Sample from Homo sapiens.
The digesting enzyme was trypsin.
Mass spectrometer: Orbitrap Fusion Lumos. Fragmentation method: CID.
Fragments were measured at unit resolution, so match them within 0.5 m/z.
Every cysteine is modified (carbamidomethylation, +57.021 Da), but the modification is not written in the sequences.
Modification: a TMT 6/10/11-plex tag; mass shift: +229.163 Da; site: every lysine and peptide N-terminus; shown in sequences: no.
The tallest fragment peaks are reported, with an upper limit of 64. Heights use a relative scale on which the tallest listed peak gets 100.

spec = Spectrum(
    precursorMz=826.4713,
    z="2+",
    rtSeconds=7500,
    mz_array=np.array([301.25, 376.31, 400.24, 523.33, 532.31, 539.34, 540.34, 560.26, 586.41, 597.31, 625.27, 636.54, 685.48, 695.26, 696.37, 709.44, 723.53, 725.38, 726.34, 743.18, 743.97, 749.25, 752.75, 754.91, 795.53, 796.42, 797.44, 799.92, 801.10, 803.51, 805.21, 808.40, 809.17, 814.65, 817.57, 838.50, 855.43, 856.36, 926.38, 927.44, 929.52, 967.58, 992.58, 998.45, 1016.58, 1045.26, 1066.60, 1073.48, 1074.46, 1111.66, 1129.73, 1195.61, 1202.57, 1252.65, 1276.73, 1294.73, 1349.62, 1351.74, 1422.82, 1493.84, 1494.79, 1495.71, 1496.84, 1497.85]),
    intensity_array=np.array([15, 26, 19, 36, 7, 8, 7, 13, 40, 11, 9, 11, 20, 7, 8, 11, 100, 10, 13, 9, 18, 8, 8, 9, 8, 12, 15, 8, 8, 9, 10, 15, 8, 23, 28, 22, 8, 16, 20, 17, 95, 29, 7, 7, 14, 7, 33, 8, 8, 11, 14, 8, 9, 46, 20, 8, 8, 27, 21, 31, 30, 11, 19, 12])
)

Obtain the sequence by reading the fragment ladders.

For the precursor at m/z 826.4713 in charge state 2+, the neutral mass is 1650.928 Da.

The y series goes from the C-terminus, and its starting value is water plus a proton (19.018):
y1 376.31: +357.29 = K(+229.16)
y2 523.33: +147.02 = F
y3 636.54: +113.21 = L/I
y4 723.53: +86.99 = S
y5 838.50: +114.97 = D
y6 967.58: +129.08 = E
y7 1066.60: +99.02 = V
y8 1195.61: +129.01 = E
y9 1252.65: +57.04 = G
y10 1351.74: +99.09 = V
From the final y ion to the whole peptide (MH+): 300.20 = A with the terminal +229.16

b series | from N-terminus | start H+ (1.007):
b1 301.25: +300.24 = A with the terminal +229.16
b2 400.24: +98.99 = V
b 586.41: +186.17 = tentatively W, or A + D, or E + G, or S + V, order unknown
b 685.48: +99.07 = V
b 929.52: +244.04 = tentatively D + E, or F + P, or L/I + M, or M(+15.99) + P, order unknown
b 1016.58: +87.06 = S
b 1129.73: +113.15 = L/I
b 1276.73: +147.00 = F
From: last b ion; to: whole peptide (MH+ - H2O); difference: 357.19 = K(+229.16)

Calculated mass 1650.923 Da; matched peptide AVGEVEDSIFK. The masses do not tell L from I, so that choice is not read from the ladders.

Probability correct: 0.99
Fragment ions:
- b1, 301.25
- y1, 376.31
- b2, 400.24
- y2, 523.33
- b4, 586.41
- y3, 636.54
- b5, 685.48
- y4, 723.53
- b6-H2O, 796.42
- prec-H2O^2, 817.57
- y5, 838.50
- b7, 929.52
- y6, 967.58
- b8-H2O, 998.45
- b8, 1016.58
- y7, 1066.60
- b9-H2O, 1111.66
- b9, 1129.73
- y8, 1195.61
- y9, 1252.65
- b10, 1276.73
- y10, 1351.74